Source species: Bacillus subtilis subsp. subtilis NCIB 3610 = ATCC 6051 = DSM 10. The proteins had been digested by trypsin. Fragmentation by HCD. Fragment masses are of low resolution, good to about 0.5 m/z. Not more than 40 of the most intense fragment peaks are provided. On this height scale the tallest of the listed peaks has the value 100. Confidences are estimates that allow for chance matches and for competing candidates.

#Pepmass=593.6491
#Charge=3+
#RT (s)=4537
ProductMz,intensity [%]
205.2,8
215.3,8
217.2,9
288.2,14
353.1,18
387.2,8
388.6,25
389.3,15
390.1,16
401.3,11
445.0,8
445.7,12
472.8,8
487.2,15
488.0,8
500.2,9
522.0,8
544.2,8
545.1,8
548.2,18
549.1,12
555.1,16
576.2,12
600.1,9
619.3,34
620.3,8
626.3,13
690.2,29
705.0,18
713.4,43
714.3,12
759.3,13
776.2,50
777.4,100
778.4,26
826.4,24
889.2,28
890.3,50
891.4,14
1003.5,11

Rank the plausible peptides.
{"GM[Oxidation]ANPFAAILSAAM[Oxidation]LLR": "almost certain, 99%"}

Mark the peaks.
[(205.2, "b(2)"), (288.2, "y(2)"), (388.6, "b(8)^2"), (390.1, "b(4)"), (401.3, "y(3)"), (445.0, "b(9)^2"), (487.2, "b(5)"), (548.2, "y(4)"), (619.3, "y(5)"), (620.3, "y(5) isotope"), (690.2, "y(6)"), (705.0, "b(7)"), (759.3, "y(7)-H2O or b(8)-NH3"), (776.2, "b(8)"), (777.4, "y(7)"), (778.4, "y(7) isotope"), (889.2, "b(9)"), (890.3, "y(8)"), (891.4, "y(8) isotope"), (1003.5, "y(9)")]

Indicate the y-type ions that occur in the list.
y2, y3, y4, y5, y6, y7, y8 and y9.

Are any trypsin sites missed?
The peptide contains none.

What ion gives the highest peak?
m/z 777.4: y(7), the last 7 residues (SAAMLLR), charge 1+.